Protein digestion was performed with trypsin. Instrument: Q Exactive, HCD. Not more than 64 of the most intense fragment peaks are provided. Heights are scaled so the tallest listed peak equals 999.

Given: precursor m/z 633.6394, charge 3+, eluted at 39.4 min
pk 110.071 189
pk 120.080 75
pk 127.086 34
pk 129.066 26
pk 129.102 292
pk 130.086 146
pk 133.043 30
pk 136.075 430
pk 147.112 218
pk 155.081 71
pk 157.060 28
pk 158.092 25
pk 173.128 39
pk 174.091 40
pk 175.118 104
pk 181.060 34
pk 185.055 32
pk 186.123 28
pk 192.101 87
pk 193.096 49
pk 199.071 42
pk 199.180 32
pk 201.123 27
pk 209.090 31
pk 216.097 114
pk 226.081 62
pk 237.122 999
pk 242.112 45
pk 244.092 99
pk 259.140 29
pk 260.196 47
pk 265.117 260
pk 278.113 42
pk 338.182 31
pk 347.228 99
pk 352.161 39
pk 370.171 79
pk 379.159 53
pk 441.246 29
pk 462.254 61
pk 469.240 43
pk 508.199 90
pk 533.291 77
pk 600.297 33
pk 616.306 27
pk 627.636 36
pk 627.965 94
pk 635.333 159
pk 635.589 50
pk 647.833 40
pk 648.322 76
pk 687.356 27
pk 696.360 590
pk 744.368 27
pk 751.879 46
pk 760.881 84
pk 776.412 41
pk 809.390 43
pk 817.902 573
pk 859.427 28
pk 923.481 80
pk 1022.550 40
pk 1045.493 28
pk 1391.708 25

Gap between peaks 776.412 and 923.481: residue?
The gap is 147.069, which matches phenylalanine (F), residue mass 147.068.

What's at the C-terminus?
Lysine, symbol K.

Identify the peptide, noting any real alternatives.
- TYNEPGSQVFKDAN[Deamidated]SIK (almost certain, 99%)

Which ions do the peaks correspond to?
237.122 [a2] | 696.360 [y13++] | 817.902 [y15++] | 136.075 [imm(Y)] | 129.102 [y1-H2O] | 265.117 [b2] | 147.112 [y1] | 130.086 [y1-NH3] | 216.097 [int. SQ] | 244.092 [int. NE] | 347.228 [y3] | 627.965 [p-NH3+++] | 508.199 [b4] | 760.881 [y14++] | 923.481 [y8] | 370.171 [int. PGSQ] | 533.291 [y5] | 648.322 [y6] | 120.080 [imm(F)] | 155.081 [int. PG] | 226.081 [int. NE-H2O] | 462.254 [y4] | 379.159 [b3] | 260.196 [y2] | 751.879 [y14-H2O++] | 242.112 [int. PGS] | 809.390 [y15-NH3++] | 469.240 [int. PGSQV] | 278.113 [int. YN] | 776.412 [y7] | 647.833 [y12++] | 1022.550 [y9] | 173.128 [int. SI-CO] | 627.636 [p-H2O+++] | 127.086 [int. PG-CO] | 687.356 [y13-H2O++] | 201.123 [int. SI] | 616.306 [int. PGSQVF] | 1391.708 [y13]

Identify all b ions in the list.
b2, b3 and b4.

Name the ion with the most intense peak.
The ion at m/z 237.122 is a2, corresponding to the first 2 residues (TY), charge 1+, minus CO.

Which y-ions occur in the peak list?
y1, y2, y3, y4, y5, y6, y7, y8, y9, y12, y13, y14 and y15.

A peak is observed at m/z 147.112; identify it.
The peak at m/z 147.112 comes from y1, that is, the last residue (K), charge 1+.